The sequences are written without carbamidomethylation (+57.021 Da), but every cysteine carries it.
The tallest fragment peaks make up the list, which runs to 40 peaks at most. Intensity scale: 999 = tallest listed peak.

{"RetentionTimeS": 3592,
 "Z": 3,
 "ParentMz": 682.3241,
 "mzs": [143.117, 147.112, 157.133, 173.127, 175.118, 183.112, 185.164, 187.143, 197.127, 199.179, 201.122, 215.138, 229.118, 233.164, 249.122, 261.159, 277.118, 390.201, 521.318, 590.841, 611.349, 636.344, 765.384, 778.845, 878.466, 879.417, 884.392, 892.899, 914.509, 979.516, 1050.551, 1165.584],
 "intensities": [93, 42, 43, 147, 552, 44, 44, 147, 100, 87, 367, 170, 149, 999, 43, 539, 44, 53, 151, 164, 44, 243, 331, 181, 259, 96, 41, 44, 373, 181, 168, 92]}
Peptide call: LFEVM[+15.9949]DEDATLEDAFKR
Est. probability: 0.99
Formula: C89H137N21O32S
Precursor mass error: +2.2 ppm
Bonds covered: 11 of 16
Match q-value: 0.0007
Precursor neutral mass: 2043.950 Da
Annotated peaks: 175.12: y1, 187.14: internal TL-CO, 197.13: internal TL-H2O, 201.12: internal EV-CO, 215.14: internal TL, 229.12: internal EV, 233.16: a2, 249.12: internal FE-CO, 261.16: b2, 277.12: internal FE, 390.20: b3, 521.32: y4, 636.34: y5, 765.38: y6, 778.85: y13^2+, 878.47: y7, 884.39: y15-NH3^2+, 892.90: y15^2+, 979.52: y8, 1050.55: y9, 1165.58: y10

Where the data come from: The protease here was trypsin. The mass spectrometer was Q Exactive.